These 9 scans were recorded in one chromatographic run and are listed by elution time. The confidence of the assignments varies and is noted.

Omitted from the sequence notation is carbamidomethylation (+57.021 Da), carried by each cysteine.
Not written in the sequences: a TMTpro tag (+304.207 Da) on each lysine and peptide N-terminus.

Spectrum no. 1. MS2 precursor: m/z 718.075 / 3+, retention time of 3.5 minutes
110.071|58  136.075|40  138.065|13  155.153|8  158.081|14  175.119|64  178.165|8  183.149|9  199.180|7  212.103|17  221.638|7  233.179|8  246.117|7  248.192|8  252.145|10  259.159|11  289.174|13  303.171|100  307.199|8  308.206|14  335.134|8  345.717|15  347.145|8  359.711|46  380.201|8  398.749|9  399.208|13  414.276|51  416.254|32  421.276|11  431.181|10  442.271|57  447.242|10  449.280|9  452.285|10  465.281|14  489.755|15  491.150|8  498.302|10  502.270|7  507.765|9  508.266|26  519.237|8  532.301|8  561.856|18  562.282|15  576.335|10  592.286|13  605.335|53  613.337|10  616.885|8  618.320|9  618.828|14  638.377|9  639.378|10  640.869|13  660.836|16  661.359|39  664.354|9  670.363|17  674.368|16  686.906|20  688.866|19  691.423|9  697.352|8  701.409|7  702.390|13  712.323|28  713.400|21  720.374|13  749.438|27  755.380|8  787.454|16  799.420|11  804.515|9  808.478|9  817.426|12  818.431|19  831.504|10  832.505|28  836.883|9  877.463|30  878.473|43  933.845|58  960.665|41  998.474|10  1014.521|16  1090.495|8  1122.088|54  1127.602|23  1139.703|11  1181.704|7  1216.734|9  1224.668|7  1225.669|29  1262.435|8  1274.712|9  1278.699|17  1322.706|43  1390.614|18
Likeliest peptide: HYLLPPIHEVIHSHR (secure)
Mods: only the fixed ones
Formula: C94[13C]7H155N27[15N]2O23
Calculated mass: 2151.2026 Da
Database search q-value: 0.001
Residues whose order the peaks leave open: E9-H12, S13-H14
Ion assignments:
mz,ion
303.171,b2²⁺
175.119,y1
110.071,immonium H
442.271,b1
605.335,b2
414.276,a1
359.711,b3²⁺
136.075,immonium Y
661.359,y11²⁺
416.254,b4²⁺
877.463,y7
1127.602,y9
1014.521,y8
399.208,y3
831.504,b4
507.765,y8²⁺
638.377,b8²⁺
519.237,y4-NH3
221.638,b1²⁺
1224.668,y10

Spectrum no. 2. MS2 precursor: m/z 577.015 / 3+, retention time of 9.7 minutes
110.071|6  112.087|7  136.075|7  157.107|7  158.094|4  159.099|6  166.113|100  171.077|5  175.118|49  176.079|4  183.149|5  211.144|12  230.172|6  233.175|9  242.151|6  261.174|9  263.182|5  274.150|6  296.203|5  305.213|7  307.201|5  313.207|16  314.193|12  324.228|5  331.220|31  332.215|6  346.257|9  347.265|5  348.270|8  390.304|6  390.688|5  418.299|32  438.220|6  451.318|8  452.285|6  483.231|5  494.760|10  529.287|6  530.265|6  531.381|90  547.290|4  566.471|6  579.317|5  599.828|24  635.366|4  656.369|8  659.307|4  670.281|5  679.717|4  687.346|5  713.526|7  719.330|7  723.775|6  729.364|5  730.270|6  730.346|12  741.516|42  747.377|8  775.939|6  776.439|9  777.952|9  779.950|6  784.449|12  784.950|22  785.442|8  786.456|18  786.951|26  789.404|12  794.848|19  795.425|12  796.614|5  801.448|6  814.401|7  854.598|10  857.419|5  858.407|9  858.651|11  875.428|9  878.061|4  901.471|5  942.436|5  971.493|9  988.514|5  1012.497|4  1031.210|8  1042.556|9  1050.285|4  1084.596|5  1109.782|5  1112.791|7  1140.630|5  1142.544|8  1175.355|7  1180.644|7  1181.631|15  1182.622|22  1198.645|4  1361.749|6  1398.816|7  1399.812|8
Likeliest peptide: LLPLLQAETDRR (secure)
Mods: only the fixed ones
Formula: C70[13C]7H134N20[15N]2O22
Calculated mass: 1728.0219 Da
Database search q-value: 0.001
Residues whose order the peaks leave open: P3-L4, A7-E8, T9-D10
Ion assignments:
mz,ion
166.113,y2²⁺
531.381,b2
175.118,y1
741.516,b4
418.299,b1
331.220,y2
599.828,y10²⁺
313.207,y2-H2O
1181.631,y10-NH3
211.144,internal-LP
314.193,y2-NH3
730.346,y6-NH3
854.598,b5
494.760,y8²⁺
875.428,y7
971.493,y8-NH3
858.407,y7-NH3
777.952,b11²⁺
747.377,y6
656.369,y11²⁺
1399.812,b10+i
112.087,immonium R-NH3
713.526,a4
1180.644,y10-H2O
157.107,y1-H2O
305.213,cleaved tag
1398.816,b10
390.304,a1
452.285,internal-PLLQ
529.287,y4-H2O
242.151,internal-LQ
438.220,y7²⁺
274.150,y4²⁺
530.265,y4-NH3
183.149,internal-LP-CO
324.228,internal-LPL
729.364,y6-H2O
857.419,y7-H2O
988.514,y8
659.307,y5-NH3
158.094,y1-NH3
1198.645,y10
547.290,y4

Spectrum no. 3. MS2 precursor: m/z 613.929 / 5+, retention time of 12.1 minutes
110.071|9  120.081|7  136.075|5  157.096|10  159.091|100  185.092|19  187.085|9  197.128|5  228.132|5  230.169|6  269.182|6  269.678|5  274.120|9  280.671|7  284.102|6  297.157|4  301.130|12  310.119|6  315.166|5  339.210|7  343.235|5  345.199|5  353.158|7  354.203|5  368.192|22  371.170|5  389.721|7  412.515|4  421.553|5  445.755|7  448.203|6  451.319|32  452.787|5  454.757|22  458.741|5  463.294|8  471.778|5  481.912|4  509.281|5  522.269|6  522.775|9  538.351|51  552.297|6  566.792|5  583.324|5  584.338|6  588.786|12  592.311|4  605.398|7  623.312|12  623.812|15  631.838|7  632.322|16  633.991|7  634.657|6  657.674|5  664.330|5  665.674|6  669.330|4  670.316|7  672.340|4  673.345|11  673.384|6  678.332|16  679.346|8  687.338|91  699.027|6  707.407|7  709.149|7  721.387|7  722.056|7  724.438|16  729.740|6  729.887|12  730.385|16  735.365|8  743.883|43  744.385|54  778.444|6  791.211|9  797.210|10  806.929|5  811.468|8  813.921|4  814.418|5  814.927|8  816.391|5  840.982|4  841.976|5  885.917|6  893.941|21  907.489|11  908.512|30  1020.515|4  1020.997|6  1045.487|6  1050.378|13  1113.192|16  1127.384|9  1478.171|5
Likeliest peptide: TGPFAEHSNQLWNISAVPSWSK picked at isotope +1 (secure)
Mods: only the fixed ones
Formula: C128[13C]14H212N32[15N]4O39
Calculated mass: 3063.6063 Da
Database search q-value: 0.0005
Residues whose order the peaks leave open: T1-F4, S8-N9, W12-N13, S15-V17
Ion assignments:
mz,ion
159.091,immonium W
687.338,b10²⁺
744.385,b11²⁺+i
538.351,y2
743.883,b11²⁺
451.319,y1
908.512,y5
454.757,y5²⁺
893.941,b13²⁺
185.092,internal-PS
678.332,b10-H2O²⁺
724.438,y3
623.812,b9²⁺+i
623.312,b9²⁺
301.130,internal-WN
907.489,b6
157.096,internal-PS-CO
522.775,b7²⁺
110.071,immonium H
274.120,internal-SW
811.468,y4
735.365,b11-NH3²⁺
707.407,b4
445.755,y5-H2O²⁺
120.081,immonium F
353.158,internal-PSW-H2O
1020.997,b16-NH3²⁺
778.444,b5
269.678,y2²⁺
371.170,internal-PSW
354.203,y3-NH3²⁺
228.132,internal-NI
315.166,internal-NIS
197.128,internal-VP
583.324,y8²⁺
1020.515,b16-H2O²⁺
297.157,internal-NIS-H2O

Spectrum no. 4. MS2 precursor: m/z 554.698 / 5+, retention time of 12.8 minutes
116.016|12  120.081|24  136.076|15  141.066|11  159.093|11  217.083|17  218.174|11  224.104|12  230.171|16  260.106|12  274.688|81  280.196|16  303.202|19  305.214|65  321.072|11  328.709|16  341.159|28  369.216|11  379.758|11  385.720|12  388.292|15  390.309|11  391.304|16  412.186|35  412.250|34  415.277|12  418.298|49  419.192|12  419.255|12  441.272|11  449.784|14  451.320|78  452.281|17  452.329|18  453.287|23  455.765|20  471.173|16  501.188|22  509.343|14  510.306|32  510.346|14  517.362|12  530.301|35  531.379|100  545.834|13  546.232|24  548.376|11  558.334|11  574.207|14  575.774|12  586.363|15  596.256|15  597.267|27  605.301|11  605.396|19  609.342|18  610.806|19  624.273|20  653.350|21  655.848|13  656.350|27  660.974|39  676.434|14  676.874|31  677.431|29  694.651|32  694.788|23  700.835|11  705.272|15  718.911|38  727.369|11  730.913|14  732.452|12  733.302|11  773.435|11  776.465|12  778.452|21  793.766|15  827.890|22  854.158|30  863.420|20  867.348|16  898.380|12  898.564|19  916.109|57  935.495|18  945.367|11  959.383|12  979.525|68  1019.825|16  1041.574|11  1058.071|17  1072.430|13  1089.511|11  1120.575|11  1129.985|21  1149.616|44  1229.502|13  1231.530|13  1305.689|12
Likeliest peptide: ILLNACCPGWVRTDMAGPK picked at isotope +2 (favoured)
Ion assignments:
mz,ion
531.379,b2
274.688,y2²⁺
451.320,y1
305.214,cleaved tag
418.298,b1
1149.616,b7
677.431,y4+i
341.159,internal-PGW
303.202,y3²⁺
605.396,y3
676.434,y4
260.106,internal-MAG
548.376,y2
159.093,immonium W
390.309,a1

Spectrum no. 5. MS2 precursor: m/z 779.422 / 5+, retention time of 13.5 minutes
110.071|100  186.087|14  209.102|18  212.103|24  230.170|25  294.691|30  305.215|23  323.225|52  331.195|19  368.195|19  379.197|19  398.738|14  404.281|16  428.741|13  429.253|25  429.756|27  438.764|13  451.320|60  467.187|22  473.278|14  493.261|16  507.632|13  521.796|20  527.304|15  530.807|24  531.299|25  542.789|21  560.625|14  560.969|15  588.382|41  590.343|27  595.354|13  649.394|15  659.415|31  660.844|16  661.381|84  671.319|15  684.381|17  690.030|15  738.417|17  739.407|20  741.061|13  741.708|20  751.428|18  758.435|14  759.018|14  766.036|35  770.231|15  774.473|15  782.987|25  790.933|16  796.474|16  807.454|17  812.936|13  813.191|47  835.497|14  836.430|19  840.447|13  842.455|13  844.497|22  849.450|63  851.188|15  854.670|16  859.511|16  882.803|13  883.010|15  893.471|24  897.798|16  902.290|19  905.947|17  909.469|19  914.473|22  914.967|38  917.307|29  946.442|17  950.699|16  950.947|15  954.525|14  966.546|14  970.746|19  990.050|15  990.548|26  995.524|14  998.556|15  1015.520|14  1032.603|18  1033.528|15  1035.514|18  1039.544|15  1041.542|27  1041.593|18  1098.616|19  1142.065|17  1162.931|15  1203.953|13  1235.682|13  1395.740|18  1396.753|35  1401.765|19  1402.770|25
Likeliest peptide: unassigned

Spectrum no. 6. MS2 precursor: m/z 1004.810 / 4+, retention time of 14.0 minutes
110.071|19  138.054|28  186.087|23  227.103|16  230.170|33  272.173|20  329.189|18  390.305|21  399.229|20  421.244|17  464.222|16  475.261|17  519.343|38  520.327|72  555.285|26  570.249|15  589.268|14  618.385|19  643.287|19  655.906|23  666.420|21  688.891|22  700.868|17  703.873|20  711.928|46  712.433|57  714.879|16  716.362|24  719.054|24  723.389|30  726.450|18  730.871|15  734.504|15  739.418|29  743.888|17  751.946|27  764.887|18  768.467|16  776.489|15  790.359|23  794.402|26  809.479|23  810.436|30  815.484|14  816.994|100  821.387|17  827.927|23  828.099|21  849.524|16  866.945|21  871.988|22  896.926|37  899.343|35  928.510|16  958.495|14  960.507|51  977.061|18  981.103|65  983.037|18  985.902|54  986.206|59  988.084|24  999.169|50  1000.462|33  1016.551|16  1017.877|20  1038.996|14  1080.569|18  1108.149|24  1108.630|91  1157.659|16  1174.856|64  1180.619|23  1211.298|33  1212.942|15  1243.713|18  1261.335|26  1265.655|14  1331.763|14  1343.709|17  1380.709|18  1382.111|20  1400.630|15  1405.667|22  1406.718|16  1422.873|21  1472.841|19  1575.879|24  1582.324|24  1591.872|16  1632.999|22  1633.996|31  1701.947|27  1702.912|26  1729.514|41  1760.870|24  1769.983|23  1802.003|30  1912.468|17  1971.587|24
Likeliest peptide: LTFFN[Deamidated]STLNTSGLVPEGDALPIPGAHRPGVVTK picked at isotope +1 (outside chance)
Ion assignments:
mz,ion
816.994,y13²⁺
712.433,y11²⁺+i
711.928,y11²⁺
519.343,b2
1633.996,y13+i
1108.149,y19²⁺
1632.999,y13
666.420,b3
390.305,a1
1422.873,y11
110.071,immonium H
1343.709,b9
1157.659,y20²⁺
928.510,b5
768.467,y12²⁺

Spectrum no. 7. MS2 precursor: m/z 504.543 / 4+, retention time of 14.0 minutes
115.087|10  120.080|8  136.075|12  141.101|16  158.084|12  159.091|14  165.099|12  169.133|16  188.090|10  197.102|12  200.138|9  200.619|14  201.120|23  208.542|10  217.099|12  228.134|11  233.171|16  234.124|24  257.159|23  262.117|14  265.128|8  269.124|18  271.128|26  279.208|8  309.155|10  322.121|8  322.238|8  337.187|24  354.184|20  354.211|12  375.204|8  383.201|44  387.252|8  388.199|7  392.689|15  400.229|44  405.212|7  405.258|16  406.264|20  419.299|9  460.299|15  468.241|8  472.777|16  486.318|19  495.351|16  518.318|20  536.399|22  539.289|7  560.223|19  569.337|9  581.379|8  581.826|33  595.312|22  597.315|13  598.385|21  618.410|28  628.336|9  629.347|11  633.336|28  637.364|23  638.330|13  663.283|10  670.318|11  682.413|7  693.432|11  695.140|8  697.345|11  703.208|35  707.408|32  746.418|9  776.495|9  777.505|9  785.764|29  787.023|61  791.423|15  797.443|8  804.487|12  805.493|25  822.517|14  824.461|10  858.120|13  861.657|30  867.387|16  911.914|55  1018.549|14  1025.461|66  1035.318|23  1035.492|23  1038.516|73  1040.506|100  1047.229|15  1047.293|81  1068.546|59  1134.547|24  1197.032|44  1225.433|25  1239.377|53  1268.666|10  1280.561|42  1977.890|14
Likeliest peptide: TVLWPNGLSLDIPAGR picked at isotope +2 (favoured)
Ion assignments:
mz,ion
400.229,y4
383.201,y4-NH3
618.410,b3
805.493,b4+i
257.159,y5²⁺
406.264,b1
159.091,immonium W
200.619,y4²⁺
804.487,b4
777.505,a4+i
776.495,a4
628.336,y6

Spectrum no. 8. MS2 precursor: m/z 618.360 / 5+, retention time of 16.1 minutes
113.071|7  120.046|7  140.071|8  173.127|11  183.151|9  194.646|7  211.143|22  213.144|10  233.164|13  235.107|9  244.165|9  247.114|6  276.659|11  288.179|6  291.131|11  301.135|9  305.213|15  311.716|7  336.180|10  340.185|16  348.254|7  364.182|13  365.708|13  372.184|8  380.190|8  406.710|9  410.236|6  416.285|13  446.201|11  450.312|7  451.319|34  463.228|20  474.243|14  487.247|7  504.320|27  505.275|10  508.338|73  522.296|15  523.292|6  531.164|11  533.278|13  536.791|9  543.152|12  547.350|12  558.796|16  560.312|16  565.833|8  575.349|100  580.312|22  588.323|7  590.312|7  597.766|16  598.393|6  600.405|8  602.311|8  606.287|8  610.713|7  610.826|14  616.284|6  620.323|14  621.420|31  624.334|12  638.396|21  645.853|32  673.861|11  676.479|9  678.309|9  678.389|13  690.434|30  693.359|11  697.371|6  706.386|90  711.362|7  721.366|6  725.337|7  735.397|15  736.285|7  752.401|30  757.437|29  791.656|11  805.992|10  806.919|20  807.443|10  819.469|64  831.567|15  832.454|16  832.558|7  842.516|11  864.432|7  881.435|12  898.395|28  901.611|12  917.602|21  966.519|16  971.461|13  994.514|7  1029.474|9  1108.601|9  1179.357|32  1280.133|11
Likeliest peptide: GAAAMIPGPQ[Deamidated]TVATEIRSLSPIIGK (probable) or GAAAMIPGPQTVATEIRSLSPIIGK picked at isotope +1 (outside chance)
Mods: deamidation on Q10
Formula: C125[13C]14H237N31[15N]4O40S
Calculated mass: 3086.7659 Da
Residues whose order the peaks leave open: G1-A3, P7-S20, P21-I22
Ion assignments under the best match:
mz,ion
575.349,b4
706.386,b5
508.338,y2
819.469,b6
451.319,y1
621.420,y3
504.320,b3
831.567,y5
305.213,cleaved tag
416.285,y5²⁺
678.389,a5
547.350,a4

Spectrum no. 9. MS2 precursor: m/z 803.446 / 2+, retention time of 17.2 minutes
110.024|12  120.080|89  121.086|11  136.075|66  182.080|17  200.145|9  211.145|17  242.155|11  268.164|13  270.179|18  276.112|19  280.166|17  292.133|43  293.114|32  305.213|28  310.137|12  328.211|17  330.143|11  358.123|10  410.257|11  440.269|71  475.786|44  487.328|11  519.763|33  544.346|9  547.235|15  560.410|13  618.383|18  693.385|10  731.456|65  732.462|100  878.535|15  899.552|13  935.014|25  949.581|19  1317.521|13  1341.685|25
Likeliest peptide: ALEIFAYALQY (secure)
Mods: only the fixed ones
Formula: C72[13C]7H117N13[15N]2O20
Calculated mass: 1604.8775 Da
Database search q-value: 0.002
Residues whose order the peaks leave open: A1-E3, Y7-L9
Ion assignments:
mz,ion
120.080,immonium F
136.075,immonium Y
731.456,b4
293.114,y2-NH3
305.213,cleaved tag
949.581,b6
618.383,b3
182.080,y1
878.535,b5
310.137,y2

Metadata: Sample from Homo sapiens. Conditions of this sample: run type: fraction series; material: spinal cord tissue; extract: high-pH reversed-phase peptide fraction; fraction: 25. Digestion of the proteins employed trypsin. How were the spectra acquired? On Orbitrap Astral, using HCD.